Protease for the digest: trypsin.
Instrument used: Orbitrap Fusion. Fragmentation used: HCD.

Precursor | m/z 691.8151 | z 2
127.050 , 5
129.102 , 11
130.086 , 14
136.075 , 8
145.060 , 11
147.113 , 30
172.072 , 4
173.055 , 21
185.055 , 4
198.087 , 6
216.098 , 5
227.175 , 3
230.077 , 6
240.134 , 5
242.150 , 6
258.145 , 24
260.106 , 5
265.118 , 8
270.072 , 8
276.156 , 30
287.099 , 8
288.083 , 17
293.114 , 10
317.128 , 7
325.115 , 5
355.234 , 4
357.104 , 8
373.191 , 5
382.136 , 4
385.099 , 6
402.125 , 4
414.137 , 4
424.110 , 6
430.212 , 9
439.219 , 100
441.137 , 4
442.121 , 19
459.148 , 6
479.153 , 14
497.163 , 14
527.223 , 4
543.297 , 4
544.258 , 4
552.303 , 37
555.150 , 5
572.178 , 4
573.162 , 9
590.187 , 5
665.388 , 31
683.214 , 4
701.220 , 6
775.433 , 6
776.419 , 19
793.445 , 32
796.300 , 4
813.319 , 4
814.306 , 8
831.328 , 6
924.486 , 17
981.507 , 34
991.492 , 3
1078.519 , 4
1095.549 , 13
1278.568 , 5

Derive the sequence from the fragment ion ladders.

From precursor m/z 691.8151 and charge 2+, the neutral mass comes to 1381.616 Da.

y-ion ladder, read starting at the C-terminus, from H2O plus a proton (19.018):
y1 147.113: +128.095 = K
y2 276.156: +129.043 = E
y3 439.219: +163.063 = Y
y4 552.303: +113.084 = L/I
y5 665.388: +113.085 = L/I
y6 793.445: +128.057 = Q
y7 924.486: +131.041 = M
y8 981.507: +57.021 = G
y9 1095.549: +114.042 = N
Last y -> MH+ (whole peptide): 287.07 = unidentified residues

b series, read from the N-terminus, starting from a proton (1.007):
b2 173.055: +172.048 = a gap that fits D + G (order open)
b3 288.083: +115.028 = D
b4 402.125: +114.042 = N
b5 459.148: +57.023 = G
b6 590.187: +131.039 = M
b8 831.328: +241.141 = a gap that fits L/I + Q (order open)

Putting the steps together: [gap 172.048]DNGMQLLYEK. This is not a full sequence. Each L may be isoleucine.

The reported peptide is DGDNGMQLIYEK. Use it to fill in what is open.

DG accounts for the 172.048 gap (calc. 172.048).
The peptide's calculated mass is 1381.618 Da.

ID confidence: 0.99
Explained peaks: 147.113 -> y1 | 276.156 -> y2 | 439.219 -> y3 | 552.303 -> y4 | 665.388 -> y5 | 793.445 -> y6 | 924.486 -> y7 | 981.507 -> y8 | 1095.549 -> y9 | 173.055 -> b2 | 288.083 -> b3 | 402.125 -> b4 | 459.148 -> b5 | 590.187 -> b6 | 831.328 -> b8 | 129.102 -> y1-H2O | 130.086 -> y1-NH3 | 258.145 -> y2-H2O | 775.433 -> y6-H2O | 776.419 -> y6-NH3 | 1078.519 -> y9-NH3 | 270.072 -> b3-H2O | 385.099 -> b4-NH3 | 441.137 -> b5-H2O | 442.121 -> b5-NH3 | 572.178 -> b6-H2O | 573.162 -> b6-NH3 | 701.220 -> b7-NH3 | 813.319 -> b8-H2O | 814.306 -> b8-NH3 | 145.060 -> a2 | 172.072 -> internal NG | 227.175 -> internal LI | 230.077 -> internal DN | 242.150 -> internal QL | 260.106 -> internal MQ | 265.118 -> internal YE-CO | 287.099 -> internal GDN | 293.114 -> internal YE | 317.128 -> internal GMQ | 355.234 -> internal QLI | 373.191 -> internal MQL | 430.212 -> internal GMQL | 136.075 -> Y immonium